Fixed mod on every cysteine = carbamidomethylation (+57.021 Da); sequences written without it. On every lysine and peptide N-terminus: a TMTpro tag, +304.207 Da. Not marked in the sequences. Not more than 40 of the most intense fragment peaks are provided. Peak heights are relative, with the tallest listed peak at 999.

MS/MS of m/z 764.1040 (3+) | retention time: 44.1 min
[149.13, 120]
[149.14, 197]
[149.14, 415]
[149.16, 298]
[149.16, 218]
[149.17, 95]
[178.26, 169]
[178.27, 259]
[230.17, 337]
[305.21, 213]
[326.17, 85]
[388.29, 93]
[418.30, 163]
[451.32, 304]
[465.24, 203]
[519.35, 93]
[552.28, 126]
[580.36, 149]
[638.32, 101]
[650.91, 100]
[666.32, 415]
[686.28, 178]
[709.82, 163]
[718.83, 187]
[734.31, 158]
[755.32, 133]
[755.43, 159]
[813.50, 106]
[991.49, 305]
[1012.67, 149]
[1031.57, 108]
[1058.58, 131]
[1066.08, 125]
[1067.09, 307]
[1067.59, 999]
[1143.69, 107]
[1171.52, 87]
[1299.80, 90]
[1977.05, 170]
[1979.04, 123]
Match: CSNPLDTSVKEK [0.99]
Precursor error: +3.6 ppm; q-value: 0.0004; Protein match: CTP synthase 1 (Ctps1, P70698); Protein positions: 218-229; Species: Mus musculus; Order not shown by the fragments: P4-D6, T7-V9
Peak labels:
305.21,tag ion
326.17,internal PLD
451.32,y_1
465.24,b_1
552.28,b_2
580.36,y_2
638.32,a_3
666.32,b_3
991.49,b_6
1012.67,y_3
1299.80,y_6

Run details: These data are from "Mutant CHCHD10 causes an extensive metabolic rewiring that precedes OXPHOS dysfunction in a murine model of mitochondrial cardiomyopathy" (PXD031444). The analysed material came from Mus musculus. Enzyme: trypsin. The mass spectrometer used was Orbitrap Fusion Lumos, with HCD as the fragmentation method.